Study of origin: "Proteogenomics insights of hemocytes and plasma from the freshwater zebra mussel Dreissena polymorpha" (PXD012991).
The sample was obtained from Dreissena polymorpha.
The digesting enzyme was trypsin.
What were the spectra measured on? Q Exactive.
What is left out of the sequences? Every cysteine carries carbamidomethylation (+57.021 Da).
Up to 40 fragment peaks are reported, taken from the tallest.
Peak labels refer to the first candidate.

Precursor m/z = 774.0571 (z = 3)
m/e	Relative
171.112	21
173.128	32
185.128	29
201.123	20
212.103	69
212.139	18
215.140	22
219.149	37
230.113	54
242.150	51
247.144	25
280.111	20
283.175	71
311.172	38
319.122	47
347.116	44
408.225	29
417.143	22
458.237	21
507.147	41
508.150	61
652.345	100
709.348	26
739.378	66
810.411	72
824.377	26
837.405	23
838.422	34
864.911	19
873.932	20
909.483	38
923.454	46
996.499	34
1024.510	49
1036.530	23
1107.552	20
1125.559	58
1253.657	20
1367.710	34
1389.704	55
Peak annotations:
652.345	y6
810.411	y8
212.103	b3-H2O
739.378	y7
1125.559	y11
230.113	b3
1024.510	y10
909.483	y9
311.172	b4-H2O
219.149	int(VF-CO)
996.499	y18²⁺
1367.710	y13
173.128	int(TV-CO)
408.225	y4
247.144	int(VF)
171.112	int(VA)
458.237	b5-H2O
1107.552	y11-H2O
201.123	int(TV)
1253.657	y12
864.911	y16-NH3²⁺
Peptide call: AGTVFVNTYNKTDVASPFGGFK
How sure: very strong, 99%
Modifications: none | Formula: C107H158N26O32 | Precursor error: -1.8 ppm | Explained intensity: 56% | Cleavages seen: 11 of 21 | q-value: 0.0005 | Protein's organism: Dreissena polymorpha | Order taken from the database: A1-T3, F5-Y9, P17-F18, G19-K22
Probably co-isolated: AIGLEGDM[Oxidation]KPGQAIVDFAEQSK [z=3] - b2 185.128, b3 242.150, y6 709.348, y7 824.377, y8 923.454, y9 1036.530, y13 1389.704